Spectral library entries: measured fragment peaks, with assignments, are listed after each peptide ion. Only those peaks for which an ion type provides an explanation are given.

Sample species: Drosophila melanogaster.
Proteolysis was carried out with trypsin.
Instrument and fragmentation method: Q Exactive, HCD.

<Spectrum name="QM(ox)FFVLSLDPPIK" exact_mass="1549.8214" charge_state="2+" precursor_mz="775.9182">
<mass_to_charge>101.071 120.081 129.102 130.086 147.113 183.149 195.113 201.123 211.144 212.103 258.090 259.074 260.197 267.149 276.101 295.144 308.197 357.249 359.171 394.213 405.158 406.143 423.169 436.292 454.302 552.228 553.212 569.331 651.297 652.286 764.379 769.446 882.529 981.598 1079.522 1128.662 1275.731</mass_to_charge>
<RelativeIntensity>3.9 16.3 7.3 2.5 5.7 2.4 2.0 2.0 2.5 2.1 5.2 18.0 1.7 5.3 8.3 3.4 5.8 11.1 2.2 1.4 2.7 24.9 2.6 5.3 100.0 2.9 9.4 2.1 3.2 2.5 1.5 7.9 10.2 5.9 4.8 3.1 3.2</RelativeIntensity>
<assignment>"a1+" "immonium F" "y1-H2O+" "y1-NH3+" "y1+" "internal PI-CO" "internal PP" "internal LS" "internal PI" "b2-CH4SO+" "b2-H2O+" "b2-NH3+" "y2+" "internal FF-CO" "b2+" "internal FF" "internal PPI" "y3+" "b3-CH4SO+" "internal FFV" "b3-H2O+" "b3-NH3+" "b3+" "y4-H2O+" "y4+" "b4-H2O+" "b4-NH3+" "y5+" "b5-H2O+" "b5-NH3+" "b6-H2O+" "y7+" "y8+" "y9+" "b9-H2O+" "y10+" "y11+"</assignment>
</Spectrum>
Confidence in the match: near certain, 99%